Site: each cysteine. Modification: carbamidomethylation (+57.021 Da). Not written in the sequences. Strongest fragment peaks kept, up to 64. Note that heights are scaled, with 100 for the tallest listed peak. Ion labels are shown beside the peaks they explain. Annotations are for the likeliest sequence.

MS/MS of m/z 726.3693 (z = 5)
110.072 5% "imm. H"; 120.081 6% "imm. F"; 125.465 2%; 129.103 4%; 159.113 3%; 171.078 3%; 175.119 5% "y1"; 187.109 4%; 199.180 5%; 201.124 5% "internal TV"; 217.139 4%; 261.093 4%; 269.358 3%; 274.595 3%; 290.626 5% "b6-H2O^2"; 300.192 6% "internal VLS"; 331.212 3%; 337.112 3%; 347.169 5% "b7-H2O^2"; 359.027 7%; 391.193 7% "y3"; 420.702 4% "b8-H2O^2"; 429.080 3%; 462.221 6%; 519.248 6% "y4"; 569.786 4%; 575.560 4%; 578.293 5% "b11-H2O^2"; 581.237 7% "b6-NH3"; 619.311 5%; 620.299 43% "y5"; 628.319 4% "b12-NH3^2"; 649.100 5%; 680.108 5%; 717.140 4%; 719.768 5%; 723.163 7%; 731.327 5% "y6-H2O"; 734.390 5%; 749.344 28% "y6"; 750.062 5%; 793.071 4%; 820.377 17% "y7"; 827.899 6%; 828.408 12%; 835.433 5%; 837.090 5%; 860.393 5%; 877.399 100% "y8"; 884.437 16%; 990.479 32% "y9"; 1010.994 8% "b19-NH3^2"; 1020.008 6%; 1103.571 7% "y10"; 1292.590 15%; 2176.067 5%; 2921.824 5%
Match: QSSASHLFTLTVLSNHANEKVEMLLGAETQSER
How sure: 90%
Modified residues: none
Chemical formula: C154H251N45O54S
Monoisotopic mass: 3626.7999 Da
Backbone bonds with an ion: 9 of 32
From protein: Rho guanine nucleotide exchange factor 26 (ARHGEF26, Q96DR7)
Organism: Homo sapiens
Precursor neutral mass: 3626.810 Da
Residues whose order the peaks leave open: Q1-M23, S31-E32

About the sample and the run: In terms of species, the sample is from Homo sapiens. Protease: trypsin. Method used for fragmentation: HCD.